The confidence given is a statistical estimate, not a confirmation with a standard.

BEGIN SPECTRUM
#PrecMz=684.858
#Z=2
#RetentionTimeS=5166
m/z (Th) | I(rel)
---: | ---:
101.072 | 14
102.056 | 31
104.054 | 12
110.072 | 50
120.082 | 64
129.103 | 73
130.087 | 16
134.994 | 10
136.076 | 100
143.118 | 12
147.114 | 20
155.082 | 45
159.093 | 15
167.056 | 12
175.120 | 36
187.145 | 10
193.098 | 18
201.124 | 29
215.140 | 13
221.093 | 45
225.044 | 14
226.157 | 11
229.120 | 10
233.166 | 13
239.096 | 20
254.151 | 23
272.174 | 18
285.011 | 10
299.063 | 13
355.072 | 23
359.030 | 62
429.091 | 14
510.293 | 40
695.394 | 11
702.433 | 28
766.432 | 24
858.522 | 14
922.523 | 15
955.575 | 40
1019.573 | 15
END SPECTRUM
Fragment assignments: y1 = 175.120 | y5 = 695.394 | y6 = 766.432 | y8 = 922.523 | y9 = 1019.573 | y9 2+ = 510.293 | b2 = 221.093 | y6-CH4SO = 702.433 | y8-CH4SO = 858.522 | y9-CH4SO = 955.575 | a2 = 193.098 | int(PGV) = 254.151 | immonium E = 102.056 | immonium M = 104.054 | immonium F = 120.082 | immonium Y = 136.076
Proposed peptide: YGEPGVAM(+15.99)LLFR 99%
Elemental formula: C63H97N15O17S; Theoretical neutral mass: 1367.6908 Da; Organism: Kuenenia stuttgartiensis; Order not shown by the fragments: Y1-G2, G5-V6, M8-F11

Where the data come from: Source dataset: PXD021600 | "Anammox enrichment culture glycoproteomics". The study's record names Candidatus Kuenenia stuttgartensis and Candidatus Brocadia sapporoensis. Sample conditions: material: enrichment culture biomass. The enzyme used for digestion was trypsin. Fragmentation was carried out by HCD, with Q Exactive as the instrument.